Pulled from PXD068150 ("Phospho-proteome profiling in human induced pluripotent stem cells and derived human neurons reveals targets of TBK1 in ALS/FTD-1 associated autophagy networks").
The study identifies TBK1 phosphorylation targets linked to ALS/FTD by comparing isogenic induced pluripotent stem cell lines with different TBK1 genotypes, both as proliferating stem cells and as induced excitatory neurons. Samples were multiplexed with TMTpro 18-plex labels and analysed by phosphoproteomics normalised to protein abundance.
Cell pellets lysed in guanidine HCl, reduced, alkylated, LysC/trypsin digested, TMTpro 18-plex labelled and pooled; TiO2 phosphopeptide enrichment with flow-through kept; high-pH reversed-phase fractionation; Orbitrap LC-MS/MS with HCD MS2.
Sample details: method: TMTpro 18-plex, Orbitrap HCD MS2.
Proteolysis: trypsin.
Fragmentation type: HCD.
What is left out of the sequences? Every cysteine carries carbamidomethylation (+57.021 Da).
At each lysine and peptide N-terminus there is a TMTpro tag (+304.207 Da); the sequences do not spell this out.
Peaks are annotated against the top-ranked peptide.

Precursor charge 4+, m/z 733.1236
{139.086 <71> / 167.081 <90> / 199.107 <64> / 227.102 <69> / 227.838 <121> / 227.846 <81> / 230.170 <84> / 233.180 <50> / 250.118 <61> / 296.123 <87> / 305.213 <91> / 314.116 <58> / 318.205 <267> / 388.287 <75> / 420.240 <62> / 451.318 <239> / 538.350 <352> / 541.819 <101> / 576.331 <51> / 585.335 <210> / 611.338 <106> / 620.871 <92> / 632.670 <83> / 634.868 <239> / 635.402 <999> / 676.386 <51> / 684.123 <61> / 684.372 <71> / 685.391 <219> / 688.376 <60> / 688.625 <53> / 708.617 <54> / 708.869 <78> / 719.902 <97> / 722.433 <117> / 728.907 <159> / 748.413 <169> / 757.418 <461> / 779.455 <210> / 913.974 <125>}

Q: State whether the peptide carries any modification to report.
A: Yes. On the peptide: oxidation on M11 and phosphorylation on S12.

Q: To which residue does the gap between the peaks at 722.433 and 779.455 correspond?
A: A difference of 57.022 is observed; it matches glycine (G), residue mass 57.021.

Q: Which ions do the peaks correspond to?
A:
ion	m/z
internal PE-CO	199.107
internal PE	227.102
whole tag	305.213
y3²⁺	318.205
b1	420.240
y1	451.318
y2	538.350
b4²⁺	541.819
b5-H2O²⁺	576.331
b5²⁺	585.335
b6²⁺	634.868
y3	635.402
b7-H2O²⁺	676.386
b7²⁺	685.391
b8-H2O²⁺	719.902
y4	722.433
b8²⁺	728.907
b9-H2O²⁺	748.413
b9²⁺	757.418
y5	779.455
b12-H3PO4²⁺	913.974

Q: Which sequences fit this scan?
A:
#1 DKTESVTSGPM(ox)S(ph)PEGSPSK - fairly confident
#2 DKTESVTS(ph)GPM(ox)SPEGSPSK - doubtful

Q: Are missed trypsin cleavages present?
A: Uncut after K2; total 1.

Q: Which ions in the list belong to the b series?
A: b1, b4, b5, b6, b7, b8 and b9.

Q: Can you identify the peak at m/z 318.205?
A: The peak at m/z 318.205 is the ion y3²⁺, which here means the last 3 residues (PSK), charge 2+.